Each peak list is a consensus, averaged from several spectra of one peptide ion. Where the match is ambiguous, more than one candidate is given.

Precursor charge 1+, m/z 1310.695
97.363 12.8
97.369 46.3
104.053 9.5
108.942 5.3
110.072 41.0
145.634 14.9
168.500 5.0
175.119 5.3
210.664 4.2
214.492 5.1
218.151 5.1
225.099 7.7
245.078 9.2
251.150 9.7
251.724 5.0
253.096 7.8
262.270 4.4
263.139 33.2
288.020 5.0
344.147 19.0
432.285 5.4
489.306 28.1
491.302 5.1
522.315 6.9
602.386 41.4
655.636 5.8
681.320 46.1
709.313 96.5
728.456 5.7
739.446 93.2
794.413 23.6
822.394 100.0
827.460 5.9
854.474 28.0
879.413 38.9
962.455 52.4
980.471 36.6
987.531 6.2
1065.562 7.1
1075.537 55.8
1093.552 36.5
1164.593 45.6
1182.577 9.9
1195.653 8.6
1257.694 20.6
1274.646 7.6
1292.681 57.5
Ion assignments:
218.151 → y2 +AK
432.285 → y4 +TI
489.306 → y5 +G
602.386 → y6 +L
739.446 → y7 +H
854.474 → y8 +D
1195.653 → y11 +EVI
245.078 → b2 +DE
344.147 → b3 +V
709.313 → b6 +IDH
822.394 → b7 +L
879.413 → b8 +G
980.471 → b9 +T
1093.552 → b10 +I
1164.593 → b11 +A
962.455 → b9-H2O
1075.537 → b10-H2O
681.320 → a6
794.413 → a7
1065.562 → a10
1292.681 → p-H2O
225.099 → int. DH-CO
251.150 → int. HL
253.096 → int. DH
110.072 → immonium H
Putative peptide: DEVIDHLGTIAK
P(correct): 0.99
Mods: none; Bonds covered: 11 of 11; Protein: Chaperone protein HtpG (htpG, P0A6Z3); Residues: 88-99; Taxon: Escherichia coli

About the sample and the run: The biological source of the sample is Escherichia coli. The method of fragmentation was HCD.